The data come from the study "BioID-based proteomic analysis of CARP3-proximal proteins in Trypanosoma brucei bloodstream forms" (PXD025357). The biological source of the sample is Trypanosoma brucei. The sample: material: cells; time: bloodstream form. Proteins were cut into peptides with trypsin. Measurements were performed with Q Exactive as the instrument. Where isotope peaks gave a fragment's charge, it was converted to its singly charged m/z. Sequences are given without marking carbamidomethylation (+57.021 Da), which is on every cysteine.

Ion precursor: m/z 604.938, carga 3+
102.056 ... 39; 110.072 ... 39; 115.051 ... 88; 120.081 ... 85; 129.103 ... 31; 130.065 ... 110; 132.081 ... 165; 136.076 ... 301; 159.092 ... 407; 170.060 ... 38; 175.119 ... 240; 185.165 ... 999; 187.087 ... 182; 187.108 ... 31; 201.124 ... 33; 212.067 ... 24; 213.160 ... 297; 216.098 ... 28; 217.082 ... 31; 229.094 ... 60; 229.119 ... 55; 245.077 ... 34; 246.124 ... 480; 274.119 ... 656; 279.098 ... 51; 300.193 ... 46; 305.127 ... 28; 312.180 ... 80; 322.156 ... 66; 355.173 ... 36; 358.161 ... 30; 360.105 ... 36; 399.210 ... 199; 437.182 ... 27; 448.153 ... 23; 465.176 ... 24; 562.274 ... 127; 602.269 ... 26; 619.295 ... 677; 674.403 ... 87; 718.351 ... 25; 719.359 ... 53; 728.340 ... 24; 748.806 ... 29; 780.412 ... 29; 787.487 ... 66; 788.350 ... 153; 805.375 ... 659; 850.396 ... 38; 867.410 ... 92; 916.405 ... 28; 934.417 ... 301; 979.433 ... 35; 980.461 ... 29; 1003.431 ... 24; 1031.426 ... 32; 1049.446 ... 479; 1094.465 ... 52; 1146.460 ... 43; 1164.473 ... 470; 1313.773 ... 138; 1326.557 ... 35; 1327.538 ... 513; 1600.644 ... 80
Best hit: IVSWYDN(deam)EWGYSHR (0.99)
Modified residues: deamidation on N7; Monoisotopic mass: 1811.7903 Da; Share of listed intensity explained: 81%; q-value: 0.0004; From protein: Glyceraldehyde-3-phosphate dehydrogenase, glycosomal (P22512); Protein positions: 329-342; Protein's organism: Trypanosoma brucei; Neutral mass: 1811.792 Da; Stretches of unproven order: I1-V2
Peak labels: 175.12 is y1; 312.18 is y2; 399.21 is y3; 562.27 is y4; 619.30 is y5; 805.38 is y6; 934.42 is y7; 1049.45 is y8; 1164.47 is y9; 1327.54 is y10; 1600.64 is y12; 213.16 is b2; 300.19 is b3; 602.27 is y5-NH3; 788.35 is y6-NH3; 916.41 is y7-H2O; 1031.43 is y8-H2O; 1146.46 is y9-H2O; 185.17 is a2; 187.11 is int. VS; 217.08 is int. N(deam)E-CO; 245.08 is int. N(deam)E; 246.12 is int. SW-CO; 274.12 is int. SW; 279.10 is int. YD; 360.11 is int. DN(deam)E; 437.18 is int. SWY; 465.18 is int. WYD; 102.06 is imm. E; 110.07 is imm. H; 136.08 is imm. Y; 159.09 is imm. W